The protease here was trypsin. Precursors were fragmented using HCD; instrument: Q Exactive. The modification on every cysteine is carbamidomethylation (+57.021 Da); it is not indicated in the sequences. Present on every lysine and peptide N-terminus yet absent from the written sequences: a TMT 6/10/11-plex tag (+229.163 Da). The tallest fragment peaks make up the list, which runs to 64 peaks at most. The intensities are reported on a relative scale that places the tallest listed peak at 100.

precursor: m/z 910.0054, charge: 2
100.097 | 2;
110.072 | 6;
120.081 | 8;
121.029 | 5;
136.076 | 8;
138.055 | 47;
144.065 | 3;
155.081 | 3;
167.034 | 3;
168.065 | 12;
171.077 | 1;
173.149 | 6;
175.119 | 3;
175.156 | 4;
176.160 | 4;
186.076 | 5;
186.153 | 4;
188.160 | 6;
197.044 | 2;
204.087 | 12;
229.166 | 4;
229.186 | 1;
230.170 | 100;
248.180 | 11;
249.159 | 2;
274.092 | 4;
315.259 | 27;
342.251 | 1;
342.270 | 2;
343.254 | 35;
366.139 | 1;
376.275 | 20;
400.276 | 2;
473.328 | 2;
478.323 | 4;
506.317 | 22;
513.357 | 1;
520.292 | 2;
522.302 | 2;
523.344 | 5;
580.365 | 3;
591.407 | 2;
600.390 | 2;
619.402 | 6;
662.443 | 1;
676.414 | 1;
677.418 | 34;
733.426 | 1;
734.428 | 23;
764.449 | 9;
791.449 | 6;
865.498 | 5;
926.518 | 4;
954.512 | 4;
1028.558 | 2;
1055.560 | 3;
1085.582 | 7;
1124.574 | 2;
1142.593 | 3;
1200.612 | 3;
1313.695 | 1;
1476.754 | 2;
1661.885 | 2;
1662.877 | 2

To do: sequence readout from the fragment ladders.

Given a precursor m/z of 910.0054 and a charge of 2+, the neutral mass equals 1817.996 Da.

The y series goes from the C-terminus, and its starting value is water plus a proton (19.018):
y1 376.275: +357.257 = K(+229.16)
y2 523.344: +147.069 = F
y3 580.365: +57.021 = G
y4 677.418: +97.053 = P
y5 764.449: +87.031 = S
y6 865.498: +101.049 = T
y7 1028.558: +163.060 = Y
y8 1085.582: +57.024 = G
y9 1200.612: +115.030 = D
y10 1313.695: +113.083 = L/I
y11 1476.754: +163.059 = Y
MH+ exceeds the last y ion by 342.25, corresponding to L/I with the terminal +229.16

b series, read from the N-terminus, beginning at a proton (1.007):
b1 343.254: +342.247 = L/I with the terminal +229.16
b2 506.317: +163.063 = Y
b3 619.402: +113.085 = L/I
b4 734.428: +115.026 = D
b5 791.449: +57.021 = G
b6 954.512: +163.063 = Y
b7 1055.560: +101.048 = T
b8 1142.593: +87.033 = S

The spectrum matches IYLDGYTSPGFK, whose calculated mass is 1817.997 Da. Note that the steps do not separate L from I.

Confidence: confident, 99%
Ions assigned:
F immonium	120.081
Y immonium	136.076
int(PG)	155.081
cleaved tag	230.170
a1	315.259
b1	343.254
y1	376.275
a2	478.323
b2	506.317
y2	523.344
y3	580.365
a3	591.407
b3	619.402
y4	677.418
b4	734.428
y5	764.449
b5	791.449
y6	865.498
a6	926.518
b6	954.512
y7	1028.558
b7	1055.560
y8	1085.582
b8-H2O	1124.574
b8	1142.593
y9	1200.612
y10	1313.695
y11	1476.754